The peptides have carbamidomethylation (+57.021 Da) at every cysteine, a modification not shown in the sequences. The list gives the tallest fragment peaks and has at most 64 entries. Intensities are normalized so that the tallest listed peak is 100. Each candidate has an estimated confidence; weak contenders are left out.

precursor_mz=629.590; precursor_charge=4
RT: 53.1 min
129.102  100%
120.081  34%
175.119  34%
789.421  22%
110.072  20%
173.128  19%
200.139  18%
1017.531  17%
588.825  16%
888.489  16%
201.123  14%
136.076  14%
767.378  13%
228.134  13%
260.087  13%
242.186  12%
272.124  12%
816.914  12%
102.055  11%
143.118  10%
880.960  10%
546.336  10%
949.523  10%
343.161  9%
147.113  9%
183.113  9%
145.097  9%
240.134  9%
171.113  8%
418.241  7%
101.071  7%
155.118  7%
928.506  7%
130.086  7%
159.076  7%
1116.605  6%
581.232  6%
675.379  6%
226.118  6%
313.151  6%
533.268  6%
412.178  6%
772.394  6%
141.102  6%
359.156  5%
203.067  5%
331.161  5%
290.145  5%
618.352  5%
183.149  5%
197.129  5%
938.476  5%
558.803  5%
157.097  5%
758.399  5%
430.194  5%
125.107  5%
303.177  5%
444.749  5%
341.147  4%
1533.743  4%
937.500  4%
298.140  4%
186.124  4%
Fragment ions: 102.055 (imm(E)), 173.128 (a2), 175.119 (y1), 183.113 (b2-H2O), 201.123 (b2), 228.134 (GVA internal), 260.087 (SDG internal), 272.124 (DGV internal), 290.145 (y2), 298.140 (b3-H2O), 343.161 (EVN internal), 359.156 (SDGV internal), 418.241 (y3), 444.749 (y7++), 546.336 (y4), 558.803 (y9++), 675.379 (y5), 767.378 (y14++), 772.394 (y6-NH3), 789.421 (y6), 816.914 (y15++), 880.960 (y16++), 888.489 (y7), 937.500 (y17++), 1017.531 (y8), 1116.605 (y9), 1533.743 (y14)
Proposed peptides:
1) LSDGVAVLKVGGTSDVEVNEKKDR: 0.99
Modified residues: none
Theoretical neutral mass: 2514.3289 Da
Share of listed intensity explained: 42%
Bond coverage: 14 of 23
Source protein: 60 kDa heat shock protein, mitochondrial (HSPD1, P10809)
Protein positions: 397-420
Species: Homo sapiens
Precursor neutral mass: 2514.331 Da

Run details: Sample organism: Homo sapiens. Proteome profiling of primary human endothelial cells (HUVEC) and fibroblasts stimulated with interleukin 1-beta, fractionated into secreted, cytoplasmic and nuclear proteins, to define cell type-specific inflammatory signatures. This dataset holds the cytoplasmic fraction of untreated control endothelial cells only. Sample conditions: strain: HUVEC (primary human umbilical vein endothelial cells); material: endothelial cells; extract: cytoplasmic protein fraction; treatment: untreated control; method: Q Exactive, data-dependent acquisition, label-free. The enzyme used for digestion was trypsin. The technique used to fragment the peptides was HCD.